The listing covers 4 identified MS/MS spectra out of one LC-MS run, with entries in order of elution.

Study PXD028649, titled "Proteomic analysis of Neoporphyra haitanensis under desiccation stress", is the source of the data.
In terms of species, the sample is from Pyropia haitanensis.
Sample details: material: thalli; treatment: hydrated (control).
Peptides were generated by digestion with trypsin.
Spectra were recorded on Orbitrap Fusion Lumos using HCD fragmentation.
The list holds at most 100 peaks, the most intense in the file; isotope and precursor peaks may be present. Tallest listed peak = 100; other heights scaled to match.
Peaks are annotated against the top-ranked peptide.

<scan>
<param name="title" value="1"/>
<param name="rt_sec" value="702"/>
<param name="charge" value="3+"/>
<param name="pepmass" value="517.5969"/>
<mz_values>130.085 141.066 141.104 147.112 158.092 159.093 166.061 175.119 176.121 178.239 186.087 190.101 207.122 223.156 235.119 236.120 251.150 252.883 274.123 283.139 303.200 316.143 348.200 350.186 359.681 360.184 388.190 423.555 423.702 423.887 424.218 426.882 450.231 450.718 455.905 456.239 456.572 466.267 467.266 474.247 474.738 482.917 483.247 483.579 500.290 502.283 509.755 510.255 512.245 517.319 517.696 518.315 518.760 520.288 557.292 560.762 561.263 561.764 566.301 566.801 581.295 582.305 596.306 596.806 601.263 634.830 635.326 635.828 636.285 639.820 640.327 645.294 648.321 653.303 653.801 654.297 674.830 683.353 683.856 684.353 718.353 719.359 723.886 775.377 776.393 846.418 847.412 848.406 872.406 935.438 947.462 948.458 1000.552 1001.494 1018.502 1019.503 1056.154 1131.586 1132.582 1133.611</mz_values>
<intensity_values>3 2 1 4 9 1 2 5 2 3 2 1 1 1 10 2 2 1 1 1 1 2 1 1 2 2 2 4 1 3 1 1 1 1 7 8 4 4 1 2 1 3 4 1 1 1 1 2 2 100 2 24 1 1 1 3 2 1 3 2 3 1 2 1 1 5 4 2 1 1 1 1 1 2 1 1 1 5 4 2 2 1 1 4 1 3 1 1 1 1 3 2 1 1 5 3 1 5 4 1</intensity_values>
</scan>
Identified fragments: 130.085 (y1-NH3), 147.112 (y1), 158.092 (a2), 159.093 (a2 isotope), 186.087 (b2), 223.156 (HL-CO internal), 235.119 (PH internal), 236.120 (PH internal isotope), 251.150 (HL internal), 283.139 (b3), 303.200 (y3), 359.681 (y6++), 360.184 (y6++ isotope), 388.190 (y7++), 423.555 (y12+++), 423.702 (y8++), 423.887 (y12+++ isotope), 424.218 (y12+++ 2nd isotope), 455.905 (y13+++), 456.239 (y13+++ isotope), 456.572 (y13+++ 2nd isotope), 466.267 (y4), 509.755 (y10++), 510.255 (y10++ isotope), 520.288 (PHLAT internal), 557.292 (y11-H2O++), 566.301 (y11++), 566.801 (y11++ isotope), 581.295 (y5), 634.830 (y12++), 635.326 (y12++ isotope), 635.828 (y12++ 2nd isotope), 653.303 (b13++), 653.801 (b13++ isotope), 654.297 (b13++ 2nd isotope), 674.830 (y13-NH3++), 683.353 (y13++), 683.856 (y13++ isotope), 684.353 (y13++ 2nd isotope), 718.353 (y6), 719.359 (y6 isotope), 775.377 (y7), 776.393 (b8), 846.418 (y8), 947.462 (y9), 948.458 (y9 isotope), 1018.502 (y10), 1019.503 (y10 isotope), 1131.586 (y11), 1132.582 (y11 isotope)
Candidate: NAPHLATAGHDYGVK
Reliability: 0.99
PTMs: none | Chemical formula: C68H103N21O21 | Monoisotopic mass: 1549.7637 Da | Matched intensity: 43% | Protein match: Uncharacterized protein (I4F81_006901, A0ACC3C2M6)

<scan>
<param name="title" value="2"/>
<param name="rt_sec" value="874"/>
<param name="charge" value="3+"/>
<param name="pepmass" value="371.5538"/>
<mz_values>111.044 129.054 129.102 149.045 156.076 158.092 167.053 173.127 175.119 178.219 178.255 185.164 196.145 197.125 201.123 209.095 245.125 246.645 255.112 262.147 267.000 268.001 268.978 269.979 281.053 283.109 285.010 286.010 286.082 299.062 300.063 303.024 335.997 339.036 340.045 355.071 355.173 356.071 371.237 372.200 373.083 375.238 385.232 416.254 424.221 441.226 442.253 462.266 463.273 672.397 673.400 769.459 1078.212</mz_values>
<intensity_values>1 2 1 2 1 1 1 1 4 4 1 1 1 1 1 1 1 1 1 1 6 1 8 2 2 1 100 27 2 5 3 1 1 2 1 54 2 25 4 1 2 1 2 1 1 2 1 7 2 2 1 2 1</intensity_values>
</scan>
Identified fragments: 158.092 (y1-NH3), 175.119 (y1), 245.125 (y2-NH3), 262.147 (y2), 375.238 (y3), 385.232 (y7++), 424.221 (b4-NH3), 462.266 (y4), 463.273 (y4 isotope), 672.397 (y6), 673.400 (y6 isotope), 769.459 (y7)
Candidate: TNKPPISLSR
Reliability: 0.90
PTMs: none | Chemical formula: C48H85N15O15 | Monoisotopic mass: 1111.6350 Da | Matched intensity: 9%

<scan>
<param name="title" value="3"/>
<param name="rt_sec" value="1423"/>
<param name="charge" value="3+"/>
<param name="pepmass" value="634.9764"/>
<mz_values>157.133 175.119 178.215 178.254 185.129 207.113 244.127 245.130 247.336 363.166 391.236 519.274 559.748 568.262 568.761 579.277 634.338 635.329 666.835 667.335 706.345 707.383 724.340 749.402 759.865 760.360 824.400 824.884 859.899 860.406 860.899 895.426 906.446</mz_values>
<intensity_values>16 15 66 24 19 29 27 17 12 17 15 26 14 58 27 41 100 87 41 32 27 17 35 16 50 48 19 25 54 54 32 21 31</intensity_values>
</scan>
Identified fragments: 157.133 (a2), 175.119 (y1), 185.129 (b2), 519.274 (y4), 666.835 (y11++), 667.335 (y11++ isotope), 724.340 (y12++), 759.865 (y13++), 824.400 (y14++), 859.899 (y15++), 860.406 (y15++ isotope), 895.426 (y16++)
Candidate: LAAEADGRPPQYDGTWR
Reliability: 0.90
PTMs: none | Chemical formula: C83H123N25O27 | Monoisotopic mass: 1901.9020 Da | Matched intensity: 34% | Protein match: Uncharacterized protein (I4F81_003858, A0ACC3BTB3)

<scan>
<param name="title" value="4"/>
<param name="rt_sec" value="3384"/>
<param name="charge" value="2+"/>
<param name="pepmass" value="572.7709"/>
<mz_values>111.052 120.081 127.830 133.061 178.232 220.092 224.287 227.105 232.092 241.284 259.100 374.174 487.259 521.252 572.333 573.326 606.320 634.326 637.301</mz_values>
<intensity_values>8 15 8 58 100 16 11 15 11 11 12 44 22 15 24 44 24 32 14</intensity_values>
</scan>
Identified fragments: 120.081 (immonium F), 133.061 (y1), 220.092 (y2), 227.105 (PE internal), 232.092 (SGS internal), 259.100 (y3-H2O), 374.174 (b3), 487.259 (PEFI internal), 634.326 (b5)
Candidate: FPEFIFSGSN
Reliability: 0.90
PTMs: none | Chemical formula: C55H73N11O16 | Monoisotopic mass: 1143.5237 Da | Matched intensity: 46%